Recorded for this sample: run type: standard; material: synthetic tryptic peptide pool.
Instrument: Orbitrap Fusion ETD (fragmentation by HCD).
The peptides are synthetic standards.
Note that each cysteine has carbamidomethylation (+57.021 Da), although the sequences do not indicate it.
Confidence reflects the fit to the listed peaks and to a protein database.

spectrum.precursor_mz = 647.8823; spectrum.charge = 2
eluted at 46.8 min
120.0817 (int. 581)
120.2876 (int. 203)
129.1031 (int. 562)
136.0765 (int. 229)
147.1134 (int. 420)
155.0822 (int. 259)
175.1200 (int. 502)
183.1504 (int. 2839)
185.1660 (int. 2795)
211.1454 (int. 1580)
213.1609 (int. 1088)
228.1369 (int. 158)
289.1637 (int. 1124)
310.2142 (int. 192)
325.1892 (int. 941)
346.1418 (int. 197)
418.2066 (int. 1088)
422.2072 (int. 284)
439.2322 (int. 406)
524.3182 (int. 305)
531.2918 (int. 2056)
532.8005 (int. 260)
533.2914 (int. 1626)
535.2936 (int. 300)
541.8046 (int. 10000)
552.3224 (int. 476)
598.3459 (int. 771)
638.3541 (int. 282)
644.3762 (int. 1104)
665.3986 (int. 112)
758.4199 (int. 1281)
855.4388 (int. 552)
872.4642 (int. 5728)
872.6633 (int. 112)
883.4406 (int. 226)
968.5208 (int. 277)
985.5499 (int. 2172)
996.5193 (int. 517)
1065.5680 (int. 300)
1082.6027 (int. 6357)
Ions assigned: {"y1+": 175.1200, "y2+": 289.1637, "y3+": 418.2066, "y4+": 531.2918, "y5+": 644.3762, "y6+": 758.4199, "y7+": 872.4642, "y8+": 985.5499, "b2+": 211.1454, "b3+": 310.2142, "y7-NH3+": 855.4388, "y8-NH3+": 968.5208, "a2+": 183.1504, "internal VL-CO": 185.1660, "internal VL": 213.1609, "internal LN": 228.1369}
First choice: LPVLNNLLENR, 99%
Modifications: none
Formula: C57H99N17O17
Calculated mass: 1293.7405 Da
Mass error: +7.4 ppm
Share of listed intensity explained: 49%
Cleavages seen: 9 of 10